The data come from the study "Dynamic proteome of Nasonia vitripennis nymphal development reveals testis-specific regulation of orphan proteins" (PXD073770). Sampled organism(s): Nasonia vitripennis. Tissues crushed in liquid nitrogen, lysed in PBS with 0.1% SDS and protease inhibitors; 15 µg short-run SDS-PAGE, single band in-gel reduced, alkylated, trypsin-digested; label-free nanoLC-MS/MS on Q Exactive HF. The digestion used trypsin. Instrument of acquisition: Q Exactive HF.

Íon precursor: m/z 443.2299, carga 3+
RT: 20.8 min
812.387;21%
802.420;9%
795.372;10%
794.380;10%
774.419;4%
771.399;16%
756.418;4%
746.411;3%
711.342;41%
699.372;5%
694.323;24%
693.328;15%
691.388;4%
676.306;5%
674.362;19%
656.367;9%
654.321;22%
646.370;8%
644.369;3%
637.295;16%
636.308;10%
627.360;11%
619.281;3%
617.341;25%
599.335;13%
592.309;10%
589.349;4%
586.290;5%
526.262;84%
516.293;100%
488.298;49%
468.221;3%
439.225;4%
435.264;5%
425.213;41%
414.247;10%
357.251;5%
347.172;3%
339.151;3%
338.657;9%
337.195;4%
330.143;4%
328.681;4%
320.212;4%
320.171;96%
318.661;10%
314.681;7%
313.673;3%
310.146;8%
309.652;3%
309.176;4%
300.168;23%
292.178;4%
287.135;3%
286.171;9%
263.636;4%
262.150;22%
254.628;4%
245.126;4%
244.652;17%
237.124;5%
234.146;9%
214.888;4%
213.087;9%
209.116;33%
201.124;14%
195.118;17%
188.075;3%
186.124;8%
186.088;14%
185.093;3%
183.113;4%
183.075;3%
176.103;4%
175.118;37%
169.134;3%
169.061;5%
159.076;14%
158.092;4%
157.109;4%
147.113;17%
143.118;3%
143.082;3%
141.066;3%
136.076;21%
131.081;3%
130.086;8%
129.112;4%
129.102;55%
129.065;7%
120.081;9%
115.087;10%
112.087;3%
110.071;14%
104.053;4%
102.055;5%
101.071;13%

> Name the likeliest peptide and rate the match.
RYPVTGQTYSR
Probability correct: 99%
Next best: -

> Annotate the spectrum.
{"b4": 516.293, "b2": 320.171, "y4": 526.262, "a4": 488.298, "y6": 711.342, "y3": 425.213, "y1": 175.118, "b3²⁺": 209.116, "b5": 617.341, "b5-H2O²⁺": 300.168, "y2": 262.150, "y5": 654.321, "y7": 812.387, "imm. Y": 136.076, "b6": 674.362, "y5-NH3": 637.295, "y6-H2O": 693.328, "GQ internal": 186.088, "VT internal": 201.124, "TG internal": 159.076, "b5-H2O": 599.335, "imm. Q": 101.071, "y5-H2O²⁺": 318.661, "y7-H2O": 794.380, "y5-H2O": 636.308, "b7": 802.420, "a6": 646.370, "y10²⁺": 586.290, "VT-H2O internal": 183.113, "y1-NH3": 158.092, "a2": 292.178, "y1-H2O": 157.109, "a5": 589.349, "y2-NH3": 245.126, "b5²⁺": 309.176, "b6-H2O²⁺": 328.681, "a1": 129.112, "y4²⁺": 263.636, "y4-H2O²⁺": 254.628, "TG-CO internal": 131.081, "TGQ internal": 287.135, "imm. R-NH3": 112.087, "TG-H2O internal": 141.066, "y6-H2O²⁺": 347.172}

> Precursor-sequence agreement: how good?
The calculated m/z comes out at 443.2300, for an error of -0.1 ppm.

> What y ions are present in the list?
y1, y2, y3, y4, y5, y6, y7 and y10.

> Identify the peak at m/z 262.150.
The ion y2 gives the peak at m/z 262.150; it corresponds to the last 2 residues (SR), charge 1+.